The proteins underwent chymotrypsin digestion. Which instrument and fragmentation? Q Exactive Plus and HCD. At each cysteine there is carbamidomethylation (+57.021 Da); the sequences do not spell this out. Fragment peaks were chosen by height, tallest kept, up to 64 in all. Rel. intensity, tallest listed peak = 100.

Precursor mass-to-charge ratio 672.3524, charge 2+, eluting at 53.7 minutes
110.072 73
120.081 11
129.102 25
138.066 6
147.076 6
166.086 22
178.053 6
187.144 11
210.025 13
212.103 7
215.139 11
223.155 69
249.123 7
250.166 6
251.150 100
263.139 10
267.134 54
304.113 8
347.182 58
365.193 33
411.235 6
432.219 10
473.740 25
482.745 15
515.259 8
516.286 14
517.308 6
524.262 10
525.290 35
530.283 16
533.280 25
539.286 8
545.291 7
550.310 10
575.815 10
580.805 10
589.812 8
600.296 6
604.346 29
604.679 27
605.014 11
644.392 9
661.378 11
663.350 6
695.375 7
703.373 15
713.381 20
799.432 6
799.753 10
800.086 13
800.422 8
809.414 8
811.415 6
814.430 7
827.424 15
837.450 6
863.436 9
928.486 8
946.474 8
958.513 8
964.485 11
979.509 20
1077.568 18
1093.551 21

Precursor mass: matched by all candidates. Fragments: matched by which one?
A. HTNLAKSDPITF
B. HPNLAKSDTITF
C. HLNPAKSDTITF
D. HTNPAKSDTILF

Candidate C, HLNPAKSDTITF. The matched b and y ions number 7 for A, 12 for B, 16 for C and 3 for D.

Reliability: 0.99
Annotated peaks: 251.150: b2; 110.072: Imm-H; 223.155: a2; 347.182: b3-H2O; 267.134: y2; 365.193: b3; 473.740: b9-H2O²⁺; 533.280: b5; 166.086: y1; 1093.551: y10; 979.509: y9; 1077.568: b10; 530.283: b10-H2O²⁺; 482.745: b9²⁺; 964.485: b9; 215.139: int(TI); 120.081: Imm-F; 187.144: int(TI-CO); 661.378: b6; 580.805: b11-H2O²⁺; 432.219: b8²⁺; 863.436: b8; 589.812: b11²⁺; 946.474: b9-H2O; 304.113: int(SDT); 539.286: b10²⁺; 212.103: int(NP); 249.123: y2-H2O; 411.235: int(NPAK); 663.350: p-H2O²⁺; 811.415: y7; 600.296: int(PAKSDT)